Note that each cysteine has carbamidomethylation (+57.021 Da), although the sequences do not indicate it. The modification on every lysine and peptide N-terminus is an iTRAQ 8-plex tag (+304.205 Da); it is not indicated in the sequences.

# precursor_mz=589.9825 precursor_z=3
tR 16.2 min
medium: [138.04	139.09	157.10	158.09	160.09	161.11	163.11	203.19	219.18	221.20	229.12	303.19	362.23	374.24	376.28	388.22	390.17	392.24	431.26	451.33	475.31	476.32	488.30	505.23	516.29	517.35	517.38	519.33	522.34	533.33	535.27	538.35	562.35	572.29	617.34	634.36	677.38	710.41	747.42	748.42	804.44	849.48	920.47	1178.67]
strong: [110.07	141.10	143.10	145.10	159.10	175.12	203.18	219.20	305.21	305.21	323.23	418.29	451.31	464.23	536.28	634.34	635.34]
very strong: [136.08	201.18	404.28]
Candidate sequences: {"LGSDDQTIVAGTMR": "60%", "LGSDNQTIVAGTMR via the M+1 peak": "30%"}
The evidence is split between these peptides.
Measured neutral mass: 1766.926 Da
Matched peaks (top candidate): [(158.09, "y1-NH3"), (175.12, "y1"), (418.29, "b1"), (464.23, "y4"), (475.31, "b2"), (535.27, "y5"), (562.35, "b3"), (634.34, "y6"), (677.38, "b4"), (747.42, "y7"), (920.47, "b6")]

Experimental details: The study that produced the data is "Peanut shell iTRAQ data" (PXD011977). The specimen is from Arachis hypogaea. Sample details: run type: fraction series; material: shell; extract: high-pH reversed-phase peptide fraction; itraq channels: mixed treatment conditions. Protein cleavage by trypsin. Instrument for these spectra: TripleTOF 5600.